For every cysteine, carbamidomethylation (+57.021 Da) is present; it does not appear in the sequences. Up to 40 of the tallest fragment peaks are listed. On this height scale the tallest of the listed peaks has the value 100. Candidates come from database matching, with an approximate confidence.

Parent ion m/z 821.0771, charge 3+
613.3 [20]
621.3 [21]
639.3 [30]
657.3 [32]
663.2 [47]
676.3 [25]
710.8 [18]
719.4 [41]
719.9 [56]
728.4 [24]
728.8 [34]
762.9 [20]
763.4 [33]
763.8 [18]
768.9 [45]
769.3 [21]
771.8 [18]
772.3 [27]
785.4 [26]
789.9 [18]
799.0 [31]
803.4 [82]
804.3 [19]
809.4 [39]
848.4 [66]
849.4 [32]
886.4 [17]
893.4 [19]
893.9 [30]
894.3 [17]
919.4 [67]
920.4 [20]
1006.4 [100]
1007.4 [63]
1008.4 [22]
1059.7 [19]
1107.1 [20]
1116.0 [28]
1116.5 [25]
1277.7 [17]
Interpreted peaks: 676.3: y6+; 848.4: y8+ +N(+0.98)G; 919.4: y9+ +A; 1006.4: y10+ +S; 1277.7: y13+ +GTI; 639.3: y13++; 886.4: b8+; 621.3: b12++; 728.8: b14++ +TI; 772.3: b15++ +S; 893.9: b18++ +AN(+0.98)G; 1116.0: b22++; 762.9: b15-H2O++; 849.4: y8+ isotope; 920.4: y9+ isotope; 1007.4: y10+ isotope
Putative IDs:
1. KISNNSEIAQVGTISAN(+0.98)GDSEIGR [85%]
Elemental formula: C100H169N31O41
Share of listed intensity explained: 46%
Backbone bonds with an ion: 8 of 23
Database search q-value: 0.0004
Measured neutral mass: 2460.209 Da
Order not fixed by the main ion series: K1-I8, A9-V11, T13-I14, N17-G18, D19-I22, G23-R24

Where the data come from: The specimen is from Rhizobium cf. leguminosarum. Proteins were subjected to digestion with trypsin. Fragmentation was carried out by CID, with LTQ Orbitrap Elite as the instrument. The fragment scans are low resolution (about ±0.5 m/z).